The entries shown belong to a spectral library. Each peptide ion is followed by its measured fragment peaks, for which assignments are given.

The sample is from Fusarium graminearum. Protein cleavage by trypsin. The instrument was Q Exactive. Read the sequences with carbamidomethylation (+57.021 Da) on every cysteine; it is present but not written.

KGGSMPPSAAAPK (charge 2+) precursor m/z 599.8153
84.045: 0.032, 84.082: 0.475 <imm K-NH3>, 84.086: 0.029, 86.097: 0.204, 92.017: 0.027, 101.072: 0.034,
101.108: 0.065 <a1>, 102.056: 0.032, 104.053: 0.027 <imm M>, 110.072: 0.146, 129.103: 0.404 <y1-H2O>, 129.112: 0.033,
130.087: 0.067 <y1-NH3>, 136.076: 0.135, 147.113: 0.207 <y1>, 156.078: 0.128, 159.113: 0.097, 169.097: 0.040 <b2-NH3>,
171.114: 0.029, 175.120: 0.094, 178.054: 0.063, 187.108: 0.049, 210.026: 0.084, 213.099: 0.074,
226.156: 0.151 <y2-H2O>, 244.166: 1.000 <y2>, 245.078: 0.114, 251.103: 0.041, 262.153: 0.039, 275.208: 0.032,
284.127: 0.046, 300.132: 0.103, 302.137: 0.055, 313.150: 0.038 <b4-NH3>, 315.203: 0.064 <y3>, 321.156: 0.057,
331.200: 0.060, 357.252: 0.038, 385.221: 0.045, 398.697: 0.035, 413.216: 0.037, 424.221: 0.056 <int(PPSAA)>,
443.212: 0.063 <b5-H2O>, 461.220: 0.076 <b5>, 495.259: 0.114 <int(PPSAAA)>, 517.267: 0.030, 534.972: 0.032, 581.304: 0.027,
582.313: 0.037, 618.315: 0.088, 641.364: 0.038 <y7>, 679.349: 0.039, 733.339: 0.083, 734.332: 0.045,
738.420: 0.223 <y8>, 884.433: 0.034 <b10>, 897.407: 0.032, 927.480: 0.059 <a11>, 937.458: 0.034 <b11-H2O>, 955.475: 0.153 <b11>,
1011.440: 0.047, 1013.500: 0.032, 1070.537: 0.040 <y12>, 1098.456: 0.046
Match confidence: 99%